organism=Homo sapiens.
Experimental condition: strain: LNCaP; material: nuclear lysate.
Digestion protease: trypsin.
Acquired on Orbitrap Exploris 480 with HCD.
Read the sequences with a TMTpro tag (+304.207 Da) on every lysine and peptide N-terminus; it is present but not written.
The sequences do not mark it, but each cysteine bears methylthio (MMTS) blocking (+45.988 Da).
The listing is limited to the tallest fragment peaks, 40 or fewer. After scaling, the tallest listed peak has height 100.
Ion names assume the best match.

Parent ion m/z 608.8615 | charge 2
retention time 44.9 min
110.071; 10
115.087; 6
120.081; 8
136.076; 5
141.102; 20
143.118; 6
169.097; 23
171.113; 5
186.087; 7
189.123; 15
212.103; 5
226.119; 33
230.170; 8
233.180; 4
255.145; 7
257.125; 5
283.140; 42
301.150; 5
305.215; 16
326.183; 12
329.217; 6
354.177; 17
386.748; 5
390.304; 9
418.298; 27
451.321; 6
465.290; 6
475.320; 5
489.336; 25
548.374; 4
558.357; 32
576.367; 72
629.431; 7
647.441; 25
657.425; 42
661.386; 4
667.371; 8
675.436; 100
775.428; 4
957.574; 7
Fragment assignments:
189.12	y2 +VA
418.30	b1 +L
489.34	b2 +A
576.37	b3 +S
675.44	b4 +V
957.57	b8
171.11	y2-H2O
558.36	b3-H2O
657.43	b4-H2O
390.30	a1
548.37	a3
647.44	a4
141.10	int(PA-CO)
169.10	int(PA)
186.09	int(AGG)
226.12	int(PAG)
257.13	int(AGGA)
283.14	int(PAGG)
354.18	int(PAGGA)
305.22	cleaved tag
Peptide matches:
1) LASVPAGGAVA	very strong, 99%
Formula: C48[13C]7H94N12[15N]2O16; Precursor mass error: -5.2 ppm; Intensity explained: 81%; Bond coverage: 6 of 10; Species: Homo sapiens; Measured neutral mass: 1215.708 Da; Termini: one end was not made by the enzyme